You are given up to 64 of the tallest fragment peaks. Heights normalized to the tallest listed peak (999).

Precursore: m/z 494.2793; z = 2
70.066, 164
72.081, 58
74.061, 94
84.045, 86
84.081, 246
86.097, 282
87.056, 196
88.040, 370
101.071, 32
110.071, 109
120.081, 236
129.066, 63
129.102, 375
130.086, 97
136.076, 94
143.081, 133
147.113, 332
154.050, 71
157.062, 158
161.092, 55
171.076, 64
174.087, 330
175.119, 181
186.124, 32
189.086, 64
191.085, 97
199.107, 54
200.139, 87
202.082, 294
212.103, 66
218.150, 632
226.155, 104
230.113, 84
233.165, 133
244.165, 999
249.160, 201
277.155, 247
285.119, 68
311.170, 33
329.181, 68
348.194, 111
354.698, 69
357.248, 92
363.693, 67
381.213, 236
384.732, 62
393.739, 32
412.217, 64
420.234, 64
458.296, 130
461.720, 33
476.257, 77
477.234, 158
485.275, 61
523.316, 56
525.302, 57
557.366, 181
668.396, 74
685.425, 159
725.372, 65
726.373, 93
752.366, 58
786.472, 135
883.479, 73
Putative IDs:
* NSTQVTIPK (99%)
Formula: C42H74N12O15; Error: +4.4 ppm; Bonds covered: 7 of 8; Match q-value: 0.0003; Taxon: Psylliodes chrysocephalus; Measured neutral mass: 986.544 Da
Peak identities: 70.066 (P immonium), 72.081 (V immonium), 74.061 (T immonium), 84.045 (Q-NH3 immonium), 84.081 (K-NH3 immonium), 86.097 (L/I immonium), 87.056 (a1), 101.071 (Q immonium), 129.102 (y1-H2O), 130.086 (y1-NH3), 147.113 (y1), 161.092 (internal ST-CO), 171.076 (internal ST-H2O), 174.087 (a2), 189.086 (internal ST), 202.082 (b2), 212.103 (internal TQ-H2O), 226.155 (y2-H2O), 230.113 (internal TQ), 244.165 (y2), 285.119 (b3-H2O), 311.170 (internal TQV-H2O), 329.181 (internal TQV), 357.248 (y3), 384.732 (y7-H2O++), 393.739 (y7++), 458.296 (y4), 485.275 (p-H2O++), 557.366 (y5), 668.396 (y6-NH3), 685.425 (y6), 726.373 (b7-H2O), 786.472 (y7)

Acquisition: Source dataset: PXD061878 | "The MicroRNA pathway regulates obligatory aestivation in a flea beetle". The biological material was derived from Psylliodes chrysocephalus. Recorded for this sample: material: whole body, adult females (pool of 4). Proteolysis: trypsin. Precursors were fragmented using HCD; instrument: Q Exactive.